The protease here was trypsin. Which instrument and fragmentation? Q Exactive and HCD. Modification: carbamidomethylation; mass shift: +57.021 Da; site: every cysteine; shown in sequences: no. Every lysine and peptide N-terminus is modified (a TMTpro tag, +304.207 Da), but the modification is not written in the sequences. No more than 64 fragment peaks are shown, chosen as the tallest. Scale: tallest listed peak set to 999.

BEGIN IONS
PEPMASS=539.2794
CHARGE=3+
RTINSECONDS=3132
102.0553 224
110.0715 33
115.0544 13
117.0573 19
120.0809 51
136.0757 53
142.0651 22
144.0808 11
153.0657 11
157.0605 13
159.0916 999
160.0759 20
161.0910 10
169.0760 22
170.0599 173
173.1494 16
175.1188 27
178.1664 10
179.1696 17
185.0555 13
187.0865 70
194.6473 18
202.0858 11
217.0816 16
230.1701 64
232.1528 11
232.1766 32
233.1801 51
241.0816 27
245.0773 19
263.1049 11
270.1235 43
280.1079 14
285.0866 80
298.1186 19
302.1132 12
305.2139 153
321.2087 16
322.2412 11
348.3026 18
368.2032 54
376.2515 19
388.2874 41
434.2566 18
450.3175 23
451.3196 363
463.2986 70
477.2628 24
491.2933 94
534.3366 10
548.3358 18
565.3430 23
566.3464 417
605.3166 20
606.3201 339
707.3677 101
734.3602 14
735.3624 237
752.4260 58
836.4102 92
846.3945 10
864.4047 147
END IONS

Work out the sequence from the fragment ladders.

With a charge of 3+, the precursor at m/z 539.2794 amounts to 1614.816 Da as a neutral molecule.

Start at 19.018 (water plus a proton) and follow the y series from the C-terminus:
y1 451.3196: +432.3018 = K(+304.21)
y2 566.3464: +115.0268 = D
y3 752.4260: +186.0796 = W
Mass difference, last y ion to MH+: 863.40 = a gap that this step does not resolve

From the N-terminus, the b series, with one proton (1.007) as its origin:
b1 491.2933: +490.2860 = W with the terminal +304.21
b2 606.3201: +115.0268 = D
b3 735.3624: +129.0423 = E
b4 864.4047: +129.0423 = E
Gap from the last b ion to MH+ - H2O: 733.41 = a gap that this step does not resolve

Matched peptide: WDEEWDK. Calculated mass: 1614.818 Da.

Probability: 0.98
Peak annotations: 102.0553 is immonium E | 159.0916 is immonium W | 217.0816 is int. DE-CO | 245.0773 is int. DE | 302.1132 is int. WD | 305.2139 is whole tag | 368.2032 is y3-NH3^2 | 451.3196 is y1 | 463.2986 is a1 | 491.2933 is b1 | 548.3358 is y2-H2O | 566.3464 is y2 | 606.3201 is b2 | 707.3677 is a3 | 735.3624 is b3 | 752.4260 is y3 | 836.4102 is a4 | 846.3945 is b4-H2O | 864.4047 is b4